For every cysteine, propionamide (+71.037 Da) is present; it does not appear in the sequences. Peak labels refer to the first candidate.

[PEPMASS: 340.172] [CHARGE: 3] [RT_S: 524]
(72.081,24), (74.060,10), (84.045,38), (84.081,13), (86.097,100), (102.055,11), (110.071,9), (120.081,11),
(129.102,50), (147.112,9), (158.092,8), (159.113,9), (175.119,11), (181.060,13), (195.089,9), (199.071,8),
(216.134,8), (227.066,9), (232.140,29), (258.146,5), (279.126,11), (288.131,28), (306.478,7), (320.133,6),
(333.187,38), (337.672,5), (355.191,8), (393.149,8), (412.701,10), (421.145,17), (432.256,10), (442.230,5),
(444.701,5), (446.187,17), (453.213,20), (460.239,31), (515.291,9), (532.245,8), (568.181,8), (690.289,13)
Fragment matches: 74.060 -> y1++; 84.045 -> immonium E-H2O; 84.081 -> immonium K-NH3; 86.097 -> immonium L/I; 102.055 -> immonium E; 129.102 -> y1-H2O+; 147.112 -> y1+; 258.146 -> y2-H2O+; 442.230 -> y4-H2O+; 444.701 -> y8-NH3++; 446.187 -> int SKDD; 453.213 -> y8++; 460.239 -> y4+; 690.289 -> y6+
Proposed peptide: ISKDDPSEK - secure
PTMs: none
Theoretical neutral mass: 1017.4979 Da
Cleavages seen: 4 of 8
Observed mass: 1017.494 Da
Residues the ladder does not order: S2-K3, P6-E8

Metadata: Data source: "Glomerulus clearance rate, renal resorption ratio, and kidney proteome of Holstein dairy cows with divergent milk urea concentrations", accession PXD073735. Taxon: Bos taurus. The sample: strain: German Holstein; material: kidney cortex and medulla; medium: total mixed ration, 15% crude protein. Peptides were generated by digestion with trypsin. Mass spectrometer: Q Exactive HF.